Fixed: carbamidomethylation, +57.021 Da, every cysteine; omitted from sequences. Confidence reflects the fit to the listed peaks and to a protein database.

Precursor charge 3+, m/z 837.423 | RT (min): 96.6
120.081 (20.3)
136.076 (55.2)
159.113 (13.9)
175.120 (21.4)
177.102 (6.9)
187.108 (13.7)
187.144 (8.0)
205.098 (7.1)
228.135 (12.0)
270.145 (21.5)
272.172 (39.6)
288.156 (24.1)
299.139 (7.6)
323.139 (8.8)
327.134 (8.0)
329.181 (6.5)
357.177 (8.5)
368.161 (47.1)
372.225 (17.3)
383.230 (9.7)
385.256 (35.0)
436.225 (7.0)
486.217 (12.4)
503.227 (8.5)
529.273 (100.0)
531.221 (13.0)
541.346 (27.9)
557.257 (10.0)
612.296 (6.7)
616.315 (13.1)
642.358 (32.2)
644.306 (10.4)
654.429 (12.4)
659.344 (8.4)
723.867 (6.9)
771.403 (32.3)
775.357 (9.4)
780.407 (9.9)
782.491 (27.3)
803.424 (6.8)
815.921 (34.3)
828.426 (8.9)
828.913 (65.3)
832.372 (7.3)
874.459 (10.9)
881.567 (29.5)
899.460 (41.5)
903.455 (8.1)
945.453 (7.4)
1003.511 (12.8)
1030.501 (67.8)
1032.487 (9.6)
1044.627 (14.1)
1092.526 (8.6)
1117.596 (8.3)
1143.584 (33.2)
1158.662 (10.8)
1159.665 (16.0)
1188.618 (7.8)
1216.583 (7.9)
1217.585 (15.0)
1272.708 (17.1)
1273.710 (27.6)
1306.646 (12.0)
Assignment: GHHTDVANIFPATFVTAEMVPQK (60%)
Observed mass: 2509.247 Da
Labelled peaks:
- 372.225: y3
- 903.455: y8
- 832.372: b8
- 945.453: b9
- 1092.526: b10
- 120.081: immonium F
Probable second peptide in the scan: SVTLNNYVQLGVLPR, 2+, precursor 836.97. Ions: y1 175.120, b2 187.108, y2 272.172, b3 288.156, y3 385.256, y5 541.346, y6 654.429, y7 782.491, y9 1044.627, y10 1158.662, y11 1272.708

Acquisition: Sample species: Mus musculus. Sample details: genotype: wild type; health: healthy. Digested with trypsin. For these measurements the instrument was Q Exactive HF-X and fragmentation was done by HCD.